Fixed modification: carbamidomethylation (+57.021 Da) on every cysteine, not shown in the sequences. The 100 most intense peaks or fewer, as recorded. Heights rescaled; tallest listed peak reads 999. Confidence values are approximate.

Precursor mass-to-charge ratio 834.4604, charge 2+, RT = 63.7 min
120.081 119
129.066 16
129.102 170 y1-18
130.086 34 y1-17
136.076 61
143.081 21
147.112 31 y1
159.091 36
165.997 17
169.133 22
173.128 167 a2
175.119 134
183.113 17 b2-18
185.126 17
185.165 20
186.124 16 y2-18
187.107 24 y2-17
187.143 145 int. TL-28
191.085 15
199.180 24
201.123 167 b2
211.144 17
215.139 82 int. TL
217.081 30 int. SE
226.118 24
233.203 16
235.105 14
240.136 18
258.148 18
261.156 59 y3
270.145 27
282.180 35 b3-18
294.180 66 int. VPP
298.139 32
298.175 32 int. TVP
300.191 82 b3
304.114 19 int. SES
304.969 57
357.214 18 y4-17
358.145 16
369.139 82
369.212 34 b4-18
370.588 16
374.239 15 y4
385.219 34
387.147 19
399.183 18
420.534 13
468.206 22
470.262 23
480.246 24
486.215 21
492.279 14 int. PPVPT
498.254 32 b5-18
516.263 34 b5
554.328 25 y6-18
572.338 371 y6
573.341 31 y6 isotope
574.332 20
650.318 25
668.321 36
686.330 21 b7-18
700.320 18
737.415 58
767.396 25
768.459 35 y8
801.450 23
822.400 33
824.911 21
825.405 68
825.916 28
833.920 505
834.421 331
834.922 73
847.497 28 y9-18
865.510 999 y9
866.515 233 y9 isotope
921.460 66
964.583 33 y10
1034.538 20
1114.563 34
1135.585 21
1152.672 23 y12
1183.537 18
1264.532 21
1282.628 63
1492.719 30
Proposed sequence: SLVSESTVPPVPTLGGK (0.99)
Elemental formula: C74H126N18O25
Calculated monoisotopic mass: 1666.9142 Da
Mass error: -4.7 ppm
Matched intensity: 55%
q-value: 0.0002
Protein: Zinc finger CW-type PWWP domain protein 1 (Zcwpw1, Q6IR42)
Measured neutral mass: 1666.906 Da

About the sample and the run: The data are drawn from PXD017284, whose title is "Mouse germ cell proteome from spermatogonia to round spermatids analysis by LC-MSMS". The sample originates from Mus musculus. Peptides were generated by digestion with trypsin. Instrument: Q Exactive HF, HCD.